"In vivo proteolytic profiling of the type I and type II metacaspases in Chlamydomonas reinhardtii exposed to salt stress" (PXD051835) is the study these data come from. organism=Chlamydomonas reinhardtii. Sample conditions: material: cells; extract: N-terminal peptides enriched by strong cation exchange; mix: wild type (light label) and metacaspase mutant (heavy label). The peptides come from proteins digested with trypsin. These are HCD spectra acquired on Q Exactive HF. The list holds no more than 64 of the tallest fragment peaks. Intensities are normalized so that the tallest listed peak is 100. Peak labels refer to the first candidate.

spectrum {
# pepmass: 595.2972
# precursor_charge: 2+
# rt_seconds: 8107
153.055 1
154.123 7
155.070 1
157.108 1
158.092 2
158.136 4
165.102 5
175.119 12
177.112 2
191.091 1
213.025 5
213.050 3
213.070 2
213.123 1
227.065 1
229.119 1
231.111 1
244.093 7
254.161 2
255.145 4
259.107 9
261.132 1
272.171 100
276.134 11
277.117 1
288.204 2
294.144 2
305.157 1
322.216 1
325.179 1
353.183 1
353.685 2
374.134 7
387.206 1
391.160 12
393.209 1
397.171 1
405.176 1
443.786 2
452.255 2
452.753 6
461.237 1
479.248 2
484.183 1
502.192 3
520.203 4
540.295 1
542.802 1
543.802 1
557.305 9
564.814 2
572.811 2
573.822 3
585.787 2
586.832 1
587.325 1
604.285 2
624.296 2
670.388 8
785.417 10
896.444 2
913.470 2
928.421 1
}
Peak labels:
157.11  y(1)-H2O
158.09  y(1)-NH3
175.12  y(1)
229.12  int(DL)
244.09  int(QD)
254.16  y(2)-H2O
255.15  y(2)-NH3
259.11  b(2)-H2O
272.17  y(2)
276.13  int(FQ)
277.12  b(2)
391.16  int(FQD)
393.21  y(7)²⁺
405.18  b(3)
502.19  b(4)-H2O
520.20  b(4)
557.31  y(5)
670.39  y(6)
785.42  y(7)
896.44  y(8)-NH3
913.47  y(8)
Hits:
  [+42.0106]-SFQDLGLDPR (confident)
Mods: acetylation on the N-terminus
Intensity explained: 70%
Protein: RNA helicase (CHLRE_12g526850v5, A0A2K3D4J1)
Protein positions: 2-11
Organism: Chlamydomonas reinhardtii
Observed mass: 1188.580 Da